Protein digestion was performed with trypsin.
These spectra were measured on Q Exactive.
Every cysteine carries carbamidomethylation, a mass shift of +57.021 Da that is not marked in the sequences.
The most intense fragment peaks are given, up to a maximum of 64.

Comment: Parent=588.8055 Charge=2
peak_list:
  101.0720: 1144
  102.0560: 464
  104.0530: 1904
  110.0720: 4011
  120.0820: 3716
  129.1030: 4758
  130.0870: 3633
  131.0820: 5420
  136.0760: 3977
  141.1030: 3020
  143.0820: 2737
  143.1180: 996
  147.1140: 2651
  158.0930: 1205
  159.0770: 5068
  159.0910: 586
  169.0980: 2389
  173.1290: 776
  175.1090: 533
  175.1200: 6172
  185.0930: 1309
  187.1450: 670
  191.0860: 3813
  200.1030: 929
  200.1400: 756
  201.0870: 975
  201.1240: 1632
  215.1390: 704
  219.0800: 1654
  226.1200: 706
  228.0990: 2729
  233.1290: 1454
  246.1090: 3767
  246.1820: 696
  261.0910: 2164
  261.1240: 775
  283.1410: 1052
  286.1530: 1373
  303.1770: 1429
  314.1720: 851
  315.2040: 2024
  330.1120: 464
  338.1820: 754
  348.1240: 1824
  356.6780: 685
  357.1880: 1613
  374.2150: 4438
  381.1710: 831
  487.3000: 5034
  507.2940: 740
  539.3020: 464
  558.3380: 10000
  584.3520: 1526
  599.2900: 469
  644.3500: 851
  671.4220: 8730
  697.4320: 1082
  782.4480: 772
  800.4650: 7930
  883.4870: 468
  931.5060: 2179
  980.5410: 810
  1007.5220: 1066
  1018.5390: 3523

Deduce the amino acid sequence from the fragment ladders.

The precursor appears at m/z 588.8055 with charge 2+; its neutral mass is 1175.596 Da.

From the C-terminus, the y series, with water plus one proton (19.018) as its origin:
y1 175.1200: +156.1022 = R
y2 303.1770: +128.0570 = Q
y3 374.2150: +71.0380 = A
y4 487.3000: +113.0850 = L/I
y5 558.3380: +71.0380 = A
y6 671.4220: +113.0840 = L/I
y7 800.4650: +129.0430 = E
y8 931.5060: +131.0410 = M
y9 1018.5390: +87.0330 = S
The whole peptide (MH+) lies 158.06 above the last y ion, matching perhaps A + S, or G + T (order unknown)

We read the b series from the N-terminus, starting from a proton (1.007):
b2 159.0770: +158.0697 = perhaps A + S, or G + T (order unknown)
b3 246.1090: +87.0320 = S

Combined: (158.0697 Da)SMELALAQR. These steps give only the mass of each gap. L = Leu or Ile.

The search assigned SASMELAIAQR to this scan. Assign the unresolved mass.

158.0697: SA, 158.069 by calculation
Total: 1175.597 Da calculated, 1175.596 Da from the precursor.

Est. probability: 0.99
Fragment annotation:
* 558.3380 = y5
* 671.4220 = y6
* 800.4650 = y7
* 175.1200 = y1
* 131.0820 = a2
* 159.0770 = b2
* 487.3000 = y4
* 374.2150 = y3
* 191.0860 = internal SM-CO
* 246.1090 = b3
* 1018.5390 = y9
* 228.0990 = b3-H2O
* 931.5060 = y8
* 261.0910 = internal ME
* 104.0530 = imm. M
* 348.1240 = internal SME
* 219.0800 = internal SM
* 357.1880 = y3-NH3
* 303.1770 = y2
* 286.1530 = y2-NH3
* 158.0930 = y1-NH3
* 101.0720 = imm. Q
* 200.1030 = internal AQ
* 314.1720 = internal ELA
* 782.4480 = y7-H2O
* 102.0560 = imm. E
* 330.1120 = internal SME-H2O